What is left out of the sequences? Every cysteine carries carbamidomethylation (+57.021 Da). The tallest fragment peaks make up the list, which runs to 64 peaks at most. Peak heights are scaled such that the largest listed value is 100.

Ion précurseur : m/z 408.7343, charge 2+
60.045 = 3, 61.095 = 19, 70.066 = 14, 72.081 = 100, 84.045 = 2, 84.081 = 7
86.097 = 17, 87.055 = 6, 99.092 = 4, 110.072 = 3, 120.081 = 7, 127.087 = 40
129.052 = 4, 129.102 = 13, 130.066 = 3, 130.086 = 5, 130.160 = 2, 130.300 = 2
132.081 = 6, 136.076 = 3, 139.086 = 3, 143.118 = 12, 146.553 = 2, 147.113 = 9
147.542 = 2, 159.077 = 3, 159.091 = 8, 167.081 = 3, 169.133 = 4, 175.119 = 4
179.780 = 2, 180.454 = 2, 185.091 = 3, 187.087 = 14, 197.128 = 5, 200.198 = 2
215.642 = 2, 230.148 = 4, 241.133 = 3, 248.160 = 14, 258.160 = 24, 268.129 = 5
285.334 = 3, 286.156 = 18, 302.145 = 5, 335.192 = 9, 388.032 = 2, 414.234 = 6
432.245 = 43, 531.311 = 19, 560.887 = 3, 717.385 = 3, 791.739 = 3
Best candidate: VWVPSTK
Confidence in the match: very high
Formula: C39H61N9O10 | Calculated mass: 815.4541 Da | Share of listed intensity explained: 62% | Bond coverage: 5 of 6 | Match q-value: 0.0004 | Protein match: Myosin-9 (Myh9, Q62812) | Organism: Rattus norvegicus | Specificity: one end was not made by the enzyme
Interpreted peaks: 147.113 y1+, 248.160 y2+, 335.192 y3+, 432.245 y4+, 531.311 y5+, 286.156 b2+, 129.102 y1-H2O+, 130.086 y1-NH3+, 230.148 y2-H2O+, 414.234 y4-H2O+, 258.160 a2+, 167.081 int PS-H2O, 169.133 int VP-CO, 185.091 int PS, 197.128 int VP, 60.045 S immonium, 70.066 P immonium, 72.081 V immonium, 84.081 K-NH3 immonium, 159.091 W immonium

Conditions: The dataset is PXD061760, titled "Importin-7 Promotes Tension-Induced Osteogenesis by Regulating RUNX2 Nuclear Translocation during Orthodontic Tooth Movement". Biological source: Rattus norvegicus. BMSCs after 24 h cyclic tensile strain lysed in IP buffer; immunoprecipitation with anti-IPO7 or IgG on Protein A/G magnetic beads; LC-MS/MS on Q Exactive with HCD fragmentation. Sample conditions: material: bone marrow mesenchymal stem cells (lysate); pull-down: anti-IPO7 antibody; extract: immunoprecipitate. Enzymatic digestion was performed using trypsin. What were the spectra measured on? Q Exactive. Fragments with a clear isotope pattern were recalculated as singly charged ions.